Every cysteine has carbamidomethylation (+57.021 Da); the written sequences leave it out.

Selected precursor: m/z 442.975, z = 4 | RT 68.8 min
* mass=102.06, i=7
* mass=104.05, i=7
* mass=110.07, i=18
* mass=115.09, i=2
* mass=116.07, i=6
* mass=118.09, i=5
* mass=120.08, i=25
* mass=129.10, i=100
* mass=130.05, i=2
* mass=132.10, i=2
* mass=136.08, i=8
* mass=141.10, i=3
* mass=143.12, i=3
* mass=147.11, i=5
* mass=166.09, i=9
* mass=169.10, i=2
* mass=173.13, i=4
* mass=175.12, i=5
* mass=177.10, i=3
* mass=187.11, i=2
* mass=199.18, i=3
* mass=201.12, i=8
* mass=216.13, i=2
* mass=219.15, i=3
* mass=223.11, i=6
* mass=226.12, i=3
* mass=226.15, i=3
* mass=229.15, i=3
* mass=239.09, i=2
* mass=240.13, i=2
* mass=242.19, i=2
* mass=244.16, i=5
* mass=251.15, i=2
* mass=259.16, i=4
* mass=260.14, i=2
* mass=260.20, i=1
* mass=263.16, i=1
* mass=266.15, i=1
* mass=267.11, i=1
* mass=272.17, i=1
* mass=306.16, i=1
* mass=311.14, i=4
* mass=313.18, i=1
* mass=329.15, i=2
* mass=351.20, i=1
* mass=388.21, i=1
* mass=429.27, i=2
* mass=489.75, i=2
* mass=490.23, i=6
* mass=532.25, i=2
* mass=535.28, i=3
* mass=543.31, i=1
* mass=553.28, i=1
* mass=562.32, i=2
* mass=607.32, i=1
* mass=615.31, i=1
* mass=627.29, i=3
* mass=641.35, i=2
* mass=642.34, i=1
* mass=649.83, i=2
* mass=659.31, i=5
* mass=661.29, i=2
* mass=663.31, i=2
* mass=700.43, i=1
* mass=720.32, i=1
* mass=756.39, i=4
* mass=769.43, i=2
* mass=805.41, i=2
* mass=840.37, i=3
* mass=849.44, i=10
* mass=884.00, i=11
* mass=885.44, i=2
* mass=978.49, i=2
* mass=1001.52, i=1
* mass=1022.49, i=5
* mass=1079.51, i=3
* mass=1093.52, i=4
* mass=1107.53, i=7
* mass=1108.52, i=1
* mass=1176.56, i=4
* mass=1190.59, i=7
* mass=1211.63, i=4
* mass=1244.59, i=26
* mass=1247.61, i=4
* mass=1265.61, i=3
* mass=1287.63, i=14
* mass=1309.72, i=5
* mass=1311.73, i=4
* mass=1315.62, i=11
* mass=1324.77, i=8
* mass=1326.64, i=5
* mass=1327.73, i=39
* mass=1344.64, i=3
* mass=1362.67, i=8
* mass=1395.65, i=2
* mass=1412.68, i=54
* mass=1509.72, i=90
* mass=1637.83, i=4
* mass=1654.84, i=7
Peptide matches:
1. MKPPAHEESRAPSKGF: 99%
PTMs: none; Elemental formula: C77H121N23O23S; Calculated monoisotopic mass: 1767.8726 Da; Explained intensity: 42%; Cleavages seen: 11 of 15; From protein: Vigilin (Hdlbp, Q8VDJ3); Taxon: Mus musculus; Neutral mass: 1767.871 Da
Peaks accounted for:
imm(E): 102.06
imm(M): 104.05
imm(H): 110.07
imm(F): 120.08
y1: 166.09
y2: 223.11
b2: 260.14
PPA internal: 266.15
PAH internal: 306.16
PSK internal: 313.18
y3: 351.20
y9²⁺: 489.75
PPAHE internal: 532.25
y5: 535.28
PPAHEE internal: 661.29
y9: 978.49
y10: 1107.53
y11: 1244.59
y12: 1315.62
y13-NH3: 1395.65
y13: 1412.68
y14: 1509.72
y15: 1637.83

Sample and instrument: The sample derives from Mus musculus. Proteolytic digestion was not part of the sample preparation. Run on Q Exactive.